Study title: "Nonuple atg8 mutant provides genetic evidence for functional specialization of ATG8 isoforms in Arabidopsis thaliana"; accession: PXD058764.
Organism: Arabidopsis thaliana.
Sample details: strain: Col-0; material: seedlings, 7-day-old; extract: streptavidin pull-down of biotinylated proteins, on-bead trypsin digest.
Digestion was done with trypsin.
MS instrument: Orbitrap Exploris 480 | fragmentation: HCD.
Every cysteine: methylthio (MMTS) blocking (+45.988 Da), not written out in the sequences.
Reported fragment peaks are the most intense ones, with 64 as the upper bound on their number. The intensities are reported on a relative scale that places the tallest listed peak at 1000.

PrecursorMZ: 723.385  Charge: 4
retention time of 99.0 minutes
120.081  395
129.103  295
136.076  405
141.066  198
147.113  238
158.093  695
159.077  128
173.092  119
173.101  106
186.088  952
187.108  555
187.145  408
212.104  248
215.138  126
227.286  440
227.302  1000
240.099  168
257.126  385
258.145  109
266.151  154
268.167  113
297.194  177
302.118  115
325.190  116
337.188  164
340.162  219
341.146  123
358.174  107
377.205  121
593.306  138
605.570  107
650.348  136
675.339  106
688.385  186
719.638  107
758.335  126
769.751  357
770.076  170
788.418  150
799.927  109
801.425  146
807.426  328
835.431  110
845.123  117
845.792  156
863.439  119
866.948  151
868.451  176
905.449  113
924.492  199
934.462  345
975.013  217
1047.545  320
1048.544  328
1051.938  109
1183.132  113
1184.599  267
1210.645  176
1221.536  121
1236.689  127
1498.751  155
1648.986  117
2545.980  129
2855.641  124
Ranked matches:
#1 NAATLGGPLFTLHVSQVHIDMPTLTEK, 99%
Calculated monoisotopic mass: 2889.5059 Da
Matched intensity: 60%
Bond coverage: 15 of 26
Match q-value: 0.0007
Order not shown by the fragments: N1-A2, G7-L9, L12-V14, S15-V17, D20-M21, P22-L24, T25-E26
Assignments:
120.081  395 (imm(F))
129.103  295 (y1-H2O+)
136.076  405 (unknown)
141.066  198 (unknown)
147.113  238 (y1+)
158.093  695 (a2+)
159.077  128 (unknown)
173.092  119 (internal-AT)
173.101  106 (unknown)
186.088  952 (b2+)
187.108  555 (internal-VS)
187.145  408 (internal-TL-CO)
212.104  248 (internal-GGP)
215.138  126 (internal-TL)
227.286  440 (unknown)
227.302  1000 (unknown)
240.099  168 (b3-NH3+)
257.126  385 (b3+)
258.145  109 (y2-H2O+)
266.151  154 (unknown)
268.167  113 (internal-GPL)
297.194  177 (unknown)
302.118  115 (unknown)
325.190  116 (internal-LGGP)
337.188  164 (unknown)
340.162  219 (b4-H2O+)
341.146  123 (b4-NH3+)
358.174  107 (b4+)
377.205  121 (y3+)
593.306  138 (unknown)
605.570  107 (unknown)
650.348  136 (y17+++)
675.339  106 (unknown)
688.385  186 (y6+)
719.638  107 (unknown)
758.335  126 (unknown)
769.751  357 (unknown)
770.076  170 (unknown)
788.418  150 (y21+++)
799.927  109 (unknown)
801.425  146 (y7-H2O+)
807.426  328 (y22+++)
835.431  110 (unknown)
845.123  117 (y23+++)
845.792  156 (unknown)
863.439  119 (unknown)
866.948  151 (unknown)
868.451  176 (unknown)
905.449  113 (unknown)
924.492  199 (y16++)
934.462  345 (y8+)
975.013  217 (y17++)
1047.545  320 (y9+)
1048.544  328 (y18++)
1051.938  109 (unknown)
1183.132  113 (unknown)
1184.599  267 (y10+)
1210.645  176 (y22++)
1221.536  121 (unknown)
1236.689  127 (unknown)
1498.751  155 (y13+)
1648.986  117 (unknown)
2545.980  129 (unknown)
2855.641  124 (unknown)